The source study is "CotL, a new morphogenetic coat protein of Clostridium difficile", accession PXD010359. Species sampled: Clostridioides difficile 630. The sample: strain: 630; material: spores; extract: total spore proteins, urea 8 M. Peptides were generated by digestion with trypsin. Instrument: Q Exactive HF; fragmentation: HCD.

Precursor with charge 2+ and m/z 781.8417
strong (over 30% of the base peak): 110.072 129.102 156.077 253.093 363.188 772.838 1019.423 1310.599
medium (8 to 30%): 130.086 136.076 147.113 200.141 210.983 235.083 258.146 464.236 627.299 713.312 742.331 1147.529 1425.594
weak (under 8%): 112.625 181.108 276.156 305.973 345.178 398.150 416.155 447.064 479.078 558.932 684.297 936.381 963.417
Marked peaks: 110.072 = immonium H | 129.102 = y1-H2O | 130.086 = y1-NH3 | 136.076 = immonium Y | 147.113 = y1 | 235.083 = b2-H2O | 253.093 = b2 | 258.146 = y2-H2O | 276.156 = y2 | 345.178 = y3-H2O | 363.188 = y3 | 398.150 = b3-H2O | 416.155 = b3 | 464.236 = y4 | 627.299 = y5 | 713.312 = y11++ | 742.331 = y6 | 772.838 = parent-H2O++ | 936.381 = b7 | 1147.529 = y9 | 1310.599 = y10
Interpretation: HN(deam)YKNYDYTSEK
Estimated probability: 0.99
Modified residues: deamidation on N2; Elemental formula: C69H95N17O25; Calculated mass: 1561.6685 Da; Share of listed intensity explained: 75%; Cleavages seen: 9 of 11; Precursor neutral mass: 1561.669 Da; Order not shown by the fragments: K4-Y6